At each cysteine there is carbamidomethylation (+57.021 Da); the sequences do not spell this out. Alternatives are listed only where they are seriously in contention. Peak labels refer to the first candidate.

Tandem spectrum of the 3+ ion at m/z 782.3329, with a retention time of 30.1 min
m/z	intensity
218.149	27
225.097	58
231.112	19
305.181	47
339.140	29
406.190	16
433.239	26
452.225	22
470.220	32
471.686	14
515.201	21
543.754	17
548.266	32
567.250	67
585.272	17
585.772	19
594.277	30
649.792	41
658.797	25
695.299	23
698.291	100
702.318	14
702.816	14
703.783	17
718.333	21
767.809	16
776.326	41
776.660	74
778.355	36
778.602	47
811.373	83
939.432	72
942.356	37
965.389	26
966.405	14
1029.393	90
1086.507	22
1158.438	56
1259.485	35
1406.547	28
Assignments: y2 +AK at 218.149, y3 +S at 305.181, y4 +Q at 433.239, y5 +D at 548.266, y6 +M[Oxidation] at 695.299, y8 +CS at 942.356, y8^2+ at 471.686, y9 +S at 1029.393, y9^2+ at 515.201, y10 +E at 1158.438, y11 +T at 1259.485, y12 +F at 1406.547, y12^2+ at 703.783, y13^2+ +Q at 767.809, b2 +SH at 225.097, b3 +N at 339.140, b4 +L at 452.225, b5 +D at 567.250, b6 +M at 698.291, b7 +I at 811.373, b7^2+ at 406.190, b8 +Q at 939.432, b8^2+ at 470.220, b9 +F at 1086.507, b9^2+ at 543.754, b10^2+ +T at 594.277, b11^2+ +E at 658.797, b12^2+ +S at 702.318, y7-CH4SO at 718.333, y9-CH4SO at 965.389, b10-H2O^2+ at 585.272, b11-H2O^2+ at 649.792, precursor-H2O^3+ at 776.326, precursor-NH3^3+ at 776.660, b10-H2O^2+ iso1 at 585.772, b12^2+ iso1 at 702.816
Candidate: SHNLDMIQFTESCSM[Oxidation]DQSAK
Conf.: 99%
Modified residues: oxidation on M15
Chemical formula: C94H149N27O37S3
Mass error: -0.0 ppm
Matched intensity: 92%
Backbone bonds with an ion: 16 of 19
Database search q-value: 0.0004
Neutral mass: 2343.977 Da
Residues the ladder does not order: S1-H2, C13-S14, A19-K20

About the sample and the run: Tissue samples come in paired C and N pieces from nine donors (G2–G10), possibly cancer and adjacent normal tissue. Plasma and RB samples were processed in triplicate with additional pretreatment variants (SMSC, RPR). The proteins underwent trypsin digestion. The fragmentation method was HCD.